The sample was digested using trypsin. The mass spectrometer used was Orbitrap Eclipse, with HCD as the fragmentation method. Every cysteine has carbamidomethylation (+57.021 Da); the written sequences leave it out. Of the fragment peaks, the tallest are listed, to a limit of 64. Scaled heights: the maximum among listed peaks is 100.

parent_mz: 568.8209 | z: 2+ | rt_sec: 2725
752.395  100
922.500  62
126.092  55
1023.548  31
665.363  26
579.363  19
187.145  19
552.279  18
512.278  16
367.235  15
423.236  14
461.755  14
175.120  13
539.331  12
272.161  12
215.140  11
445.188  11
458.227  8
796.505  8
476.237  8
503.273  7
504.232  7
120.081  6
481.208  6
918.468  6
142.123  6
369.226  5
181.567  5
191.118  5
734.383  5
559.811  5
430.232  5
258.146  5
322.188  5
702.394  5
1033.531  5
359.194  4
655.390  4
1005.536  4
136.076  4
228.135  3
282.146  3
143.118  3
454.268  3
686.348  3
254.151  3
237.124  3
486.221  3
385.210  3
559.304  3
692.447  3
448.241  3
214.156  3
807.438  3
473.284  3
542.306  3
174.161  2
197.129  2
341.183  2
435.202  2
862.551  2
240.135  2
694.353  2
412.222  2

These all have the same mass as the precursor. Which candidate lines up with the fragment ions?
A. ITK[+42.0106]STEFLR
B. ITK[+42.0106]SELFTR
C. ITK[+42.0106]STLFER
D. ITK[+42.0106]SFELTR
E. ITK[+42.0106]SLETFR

E, ITK[+42.0106]SLETFR. Matched b and y ions by option: 8 for A, 9 for B, 8 for C, 8 for D and 11 for E.

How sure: high
Assigned peaks: y_1 175.120 | y_2 322.188 | y_3 423.236 | y_4 552.279 | y_5 665.363 | y_6 752.395 | y_7 922.500 | y_7++ 461.755 | y_8 1023.548 | y_8++ 512.278 | b_2 215.140 | y_6-H2O 734.383 | y_8-H2O 1005.536 | y_8-H2O++ 503.273 | b_2-H2O 197.129 | b_3-H2O 367.235 | b_4-H2O 454.268 | a_2 187.145 | parent-H2O++ 559.811 | int. K[+42.0106]S-H2O 240.135 | int. TK[+42.0106]-H2O 254.151 | int. K[+42.0106]S 258.146 | int. TK[+42.0106] 272.161 | int. TK[+42.0106]S-H2O 341.183 | int. TK[+42.0106]S 359.194 | Imm-F 120.081 | Imm-K(ac)-NH3 126.092 | Imm-K(ac) 143.118